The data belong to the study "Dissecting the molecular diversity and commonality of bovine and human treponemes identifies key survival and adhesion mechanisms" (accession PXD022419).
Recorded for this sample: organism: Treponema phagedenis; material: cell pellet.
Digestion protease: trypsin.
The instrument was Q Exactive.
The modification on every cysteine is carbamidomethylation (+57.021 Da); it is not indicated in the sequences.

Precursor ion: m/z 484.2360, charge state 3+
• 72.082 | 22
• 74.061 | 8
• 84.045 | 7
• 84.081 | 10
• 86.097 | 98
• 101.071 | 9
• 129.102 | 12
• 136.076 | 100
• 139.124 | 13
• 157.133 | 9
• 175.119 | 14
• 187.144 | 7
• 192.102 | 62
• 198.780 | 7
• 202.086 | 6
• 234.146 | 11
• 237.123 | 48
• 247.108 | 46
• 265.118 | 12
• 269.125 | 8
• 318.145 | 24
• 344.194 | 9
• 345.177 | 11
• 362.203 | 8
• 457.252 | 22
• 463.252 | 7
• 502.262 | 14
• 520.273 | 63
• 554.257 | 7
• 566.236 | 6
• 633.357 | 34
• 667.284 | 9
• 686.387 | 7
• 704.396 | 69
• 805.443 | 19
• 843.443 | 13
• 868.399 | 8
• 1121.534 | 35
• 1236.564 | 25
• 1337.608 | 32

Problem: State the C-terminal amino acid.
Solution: R, that is, arginine.

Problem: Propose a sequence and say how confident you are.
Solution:
1) ITDYDRTEPGQR (very strong)

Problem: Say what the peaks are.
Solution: 74.061 (T immonium) | 84.045 (E-H2O immonium) | 86.097 (L/I immonium) | 101.071 (Q immonium) | 136.076 (Y immonium) | 175.119 (y1+) | 187.144 (a2+) | 457.252 (y4+) | 843.443 (y7+) | 1121.534 (y9+) | 1236.564 (y10+) | 1337.608 (y11+)
Further peaks fit a co-eluting peptide: YTAIGTQSK [z=2] - 234.146 (y2+) | 265.118 (b2+) | 362.203 (y3+) | 463.252 (y4+) | 520.273 (y5+) | 633.357 (y6+) | 704.396 (y7+) | 805.443 (y8+)